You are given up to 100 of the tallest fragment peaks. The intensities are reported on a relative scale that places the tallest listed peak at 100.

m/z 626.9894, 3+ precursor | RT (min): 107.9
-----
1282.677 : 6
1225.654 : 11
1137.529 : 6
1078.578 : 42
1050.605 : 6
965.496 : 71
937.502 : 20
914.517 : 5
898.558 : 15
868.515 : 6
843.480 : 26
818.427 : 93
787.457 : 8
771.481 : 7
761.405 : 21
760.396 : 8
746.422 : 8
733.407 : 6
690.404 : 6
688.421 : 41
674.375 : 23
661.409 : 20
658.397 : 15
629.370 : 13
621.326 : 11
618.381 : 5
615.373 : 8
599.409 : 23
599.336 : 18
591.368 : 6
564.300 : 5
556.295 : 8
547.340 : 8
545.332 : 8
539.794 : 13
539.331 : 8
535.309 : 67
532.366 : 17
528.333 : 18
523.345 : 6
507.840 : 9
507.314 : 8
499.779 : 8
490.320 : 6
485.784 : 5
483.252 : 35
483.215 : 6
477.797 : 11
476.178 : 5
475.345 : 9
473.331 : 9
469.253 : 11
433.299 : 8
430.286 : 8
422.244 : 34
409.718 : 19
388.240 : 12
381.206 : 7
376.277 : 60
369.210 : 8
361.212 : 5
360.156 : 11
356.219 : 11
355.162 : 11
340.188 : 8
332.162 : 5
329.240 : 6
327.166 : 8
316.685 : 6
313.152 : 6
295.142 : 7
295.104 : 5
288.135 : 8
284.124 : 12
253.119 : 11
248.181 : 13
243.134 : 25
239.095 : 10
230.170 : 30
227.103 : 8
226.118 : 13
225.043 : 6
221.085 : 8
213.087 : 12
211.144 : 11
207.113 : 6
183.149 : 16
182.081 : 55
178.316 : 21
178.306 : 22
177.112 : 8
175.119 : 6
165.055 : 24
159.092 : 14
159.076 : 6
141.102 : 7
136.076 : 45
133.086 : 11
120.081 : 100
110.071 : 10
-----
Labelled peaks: 120.081 = immonium F; 818.427 = b6; 965.496 = b7; 535.309 = b3; 182.081 = y1; 136.076 = immonium Y; 1078.578 = b8; 230.170 = cleaved tag; 761.405 = b5; 937.502 = a7; 388.240 = b2; 284.124 = internal-PEG; 253.119 = y2; 1225.654 = b9; 507.314 = a3; 733.407 = a5; 1282.677 = b10; 332.162 = internal-SFP
Peptide call: [+229.1629]-ASFPEGFLFGTATAAY
ID confidence: near certain, 99%
Explained intensity: 38% | Bond coverage: 10 of 15 | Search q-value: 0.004 | Observed mass: 1877.946 Da

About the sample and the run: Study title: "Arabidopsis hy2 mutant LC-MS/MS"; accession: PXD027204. The sample was sourced from Arabidopsis thaliana. The sample: strain: Col-4; material: seedlings; genotype: wild type; medium: half-strength Murashige and Skoog, 1% sucrose, agar; fraction: 5. The sample was digested using trypsin. The peptide ions were fragmented by HCD; the mass spectrometer was Orbitrap Fusion Lumos.